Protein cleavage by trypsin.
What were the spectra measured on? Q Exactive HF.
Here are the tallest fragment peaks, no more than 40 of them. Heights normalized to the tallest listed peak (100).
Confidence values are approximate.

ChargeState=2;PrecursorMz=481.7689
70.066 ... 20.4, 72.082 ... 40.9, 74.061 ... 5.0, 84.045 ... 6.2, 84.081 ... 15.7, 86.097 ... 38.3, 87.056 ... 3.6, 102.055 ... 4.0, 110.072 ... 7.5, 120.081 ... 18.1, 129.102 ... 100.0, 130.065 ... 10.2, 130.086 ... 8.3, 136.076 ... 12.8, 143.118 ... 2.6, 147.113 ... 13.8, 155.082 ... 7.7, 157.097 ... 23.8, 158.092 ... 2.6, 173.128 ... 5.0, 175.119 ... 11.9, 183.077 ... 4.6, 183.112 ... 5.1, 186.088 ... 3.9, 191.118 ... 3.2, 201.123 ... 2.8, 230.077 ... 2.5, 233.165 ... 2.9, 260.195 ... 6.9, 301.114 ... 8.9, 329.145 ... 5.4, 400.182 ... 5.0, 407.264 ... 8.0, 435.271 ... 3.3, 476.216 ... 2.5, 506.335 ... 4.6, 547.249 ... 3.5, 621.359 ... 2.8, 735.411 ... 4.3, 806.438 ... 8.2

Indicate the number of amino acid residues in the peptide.
The peptide has 9 residues.

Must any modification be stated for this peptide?
No modification to report.

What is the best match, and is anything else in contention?
GVANDVFIK
ID confidence: 99%

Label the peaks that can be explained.
imm V 72.082; imm K-NH3 84.081; imm L/I 86.097; imm N 87.056; imm F 120.081; a2 129.102; y1-NH3 130.086; y1 147.113; b2 157.097; AN-CO internal 158.092; AN internal 186.088; ND internal 230.077; y2 260.195; AND internal 301.114; NDV internal 329.145; VAND internal 400.182; y3 407.264; NDVF internal 476.216; y4 506.335; y5 621.359; y6 735.411; y7 806.438

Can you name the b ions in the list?
b2.